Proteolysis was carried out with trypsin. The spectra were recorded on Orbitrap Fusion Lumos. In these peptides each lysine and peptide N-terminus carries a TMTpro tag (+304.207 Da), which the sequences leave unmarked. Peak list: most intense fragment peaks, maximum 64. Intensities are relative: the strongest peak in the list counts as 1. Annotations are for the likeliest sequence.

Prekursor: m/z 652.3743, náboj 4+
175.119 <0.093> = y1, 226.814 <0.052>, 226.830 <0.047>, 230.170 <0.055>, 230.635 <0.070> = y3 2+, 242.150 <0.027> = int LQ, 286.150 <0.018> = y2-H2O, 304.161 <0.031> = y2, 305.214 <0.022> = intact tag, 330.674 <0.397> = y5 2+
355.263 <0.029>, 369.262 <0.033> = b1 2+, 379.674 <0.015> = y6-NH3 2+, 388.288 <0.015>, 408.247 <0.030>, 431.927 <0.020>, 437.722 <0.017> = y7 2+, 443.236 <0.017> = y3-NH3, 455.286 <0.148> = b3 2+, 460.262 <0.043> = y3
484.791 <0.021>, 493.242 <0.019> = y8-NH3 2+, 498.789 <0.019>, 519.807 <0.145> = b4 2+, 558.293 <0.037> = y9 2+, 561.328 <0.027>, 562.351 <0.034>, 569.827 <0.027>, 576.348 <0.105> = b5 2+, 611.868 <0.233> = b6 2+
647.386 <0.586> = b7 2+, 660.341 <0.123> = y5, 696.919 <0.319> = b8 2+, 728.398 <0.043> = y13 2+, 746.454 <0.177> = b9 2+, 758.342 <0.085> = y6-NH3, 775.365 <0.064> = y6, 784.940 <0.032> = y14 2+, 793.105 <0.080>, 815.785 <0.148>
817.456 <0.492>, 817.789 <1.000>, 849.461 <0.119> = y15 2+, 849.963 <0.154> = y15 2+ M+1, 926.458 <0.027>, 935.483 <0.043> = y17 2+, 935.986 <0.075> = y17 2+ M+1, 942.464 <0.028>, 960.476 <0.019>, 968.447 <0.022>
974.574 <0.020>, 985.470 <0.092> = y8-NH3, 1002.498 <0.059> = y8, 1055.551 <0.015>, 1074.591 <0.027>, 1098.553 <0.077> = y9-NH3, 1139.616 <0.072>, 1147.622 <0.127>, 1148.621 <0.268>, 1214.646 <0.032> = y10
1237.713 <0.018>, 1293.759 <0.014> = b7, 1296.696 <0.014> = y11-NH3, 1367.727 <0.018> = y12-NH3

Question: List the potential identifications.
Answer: KGDEIAAVVLQVDAERER [99%]

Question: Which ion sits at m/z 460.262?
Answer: Peak m/z 460.262 -> y3: the last 3 residues (RER), charge 1+.